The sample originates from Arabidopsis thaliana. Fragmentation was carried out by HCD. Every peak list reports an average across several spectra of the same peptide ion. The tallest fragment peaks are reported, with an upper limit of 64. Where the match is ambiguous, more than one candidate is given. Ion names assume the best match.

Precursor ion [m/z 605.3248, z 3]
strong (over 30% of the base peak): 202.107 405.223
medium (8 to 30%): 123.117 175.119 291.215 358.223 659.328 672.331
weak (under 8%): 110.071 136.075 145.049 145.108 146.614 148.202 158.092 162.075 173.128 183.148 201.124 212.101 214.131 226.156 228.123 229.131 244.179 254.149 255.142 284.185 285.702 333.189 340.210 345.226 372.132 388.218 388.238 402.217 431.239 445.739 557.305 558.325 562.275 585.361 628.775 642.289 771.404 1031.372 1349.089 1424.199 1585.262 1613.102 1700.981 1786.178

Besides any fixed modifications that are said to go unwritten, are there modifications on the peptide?
Yes, namely an iTRAQ 4-plex tag on the N-terminus and carbamidomethylation on C13.

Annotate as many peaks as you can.
175.119 (y1) | 562.275 (y4) | 659.328 (y5) | 244.179 (b1) | 345.226 (b2) | 557.305 (b4) | 672.331 (b5) | 771.404 (b6) | 158.092 (y1-17) | 372.132 (int PNC[+57.0215]) | 145.108 (cleaved tag)

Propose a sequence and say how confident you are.
[+144.1021]-VTPDDVATVIPNC[+57.0215]LR - very strong

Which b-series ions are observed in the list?
b1, b2, b4, b5 and b6.

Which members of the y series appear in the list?
y1, y4 and y5.

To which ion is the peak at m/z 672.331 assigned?
At m/z 672.331: b5, corresponding to the first 5 residues (VTPDD), charge 1+.